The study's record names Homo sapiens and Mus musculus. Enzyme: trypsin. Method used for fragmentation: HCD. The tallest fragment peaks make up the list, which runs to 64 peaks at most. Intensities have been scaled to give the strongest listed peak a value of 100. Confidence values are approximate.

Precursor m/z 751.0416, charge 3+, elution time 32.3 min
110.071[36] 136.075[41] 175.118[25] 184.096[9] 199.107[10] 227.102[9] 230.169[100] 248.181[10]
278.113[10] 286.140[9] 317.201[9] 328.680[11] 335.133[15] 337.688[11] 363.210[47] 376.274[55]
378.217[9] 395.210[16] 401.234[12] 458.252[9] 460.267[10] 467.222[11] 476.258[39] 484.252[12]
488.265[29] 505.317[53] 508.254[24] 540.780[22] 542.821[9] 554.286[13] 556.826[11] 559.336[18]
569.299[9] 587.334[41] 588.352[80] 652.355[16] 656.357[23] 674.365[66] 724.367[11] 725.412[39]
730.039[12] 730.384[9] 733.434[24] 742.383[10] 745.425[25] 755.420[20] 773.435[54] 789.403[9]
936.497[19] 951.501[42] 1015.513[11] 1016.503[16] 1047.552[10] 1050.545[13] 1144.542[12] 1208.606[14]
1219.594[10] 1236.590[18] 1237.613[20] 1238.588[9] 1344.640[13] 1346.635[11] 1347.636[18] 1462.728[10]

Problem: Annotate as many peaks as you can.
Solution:
mz,ion
230.169,whole tag
588.352,y3-CH4SO
674.365,b5
376.274,y1
773.435,b6
505.317,y2
363.210,y4-CH4SO²⁺
951.501,y6-CH4SO
136.075,immonium Y
587.334,b4
476.258,y6-CH4SO²⁺
725.412,y4-CH4SO
110.071,immonium H
488.265,b3
508.254,y6²⁺
656.357,b5-H2O
755.420,b6-H2O
936.497,b7
1236.590,b10
559.336,a4
652.355,y3
395.210,y4²⁺
335.133,internal-YNG
1208.606,a10
1050.545,b8
401.234,b2
1144.542,y7
1015.513,y6
1219.594,b10-NH3
460.267,a3
199.107,internal-EP-CO
278.113,internal-YN
227.102,internal-EP
789.403,y4

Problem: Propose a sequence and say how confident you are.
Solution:
1. [TMT6plex]-GNSVSVYNGEPEHM[Oxidation]EK[TMT6plex] [very strong, 99%]

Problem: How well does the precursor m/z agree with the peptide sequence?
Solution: The error is +1.7 ppm relative to the theoretical m/z of 751.0404.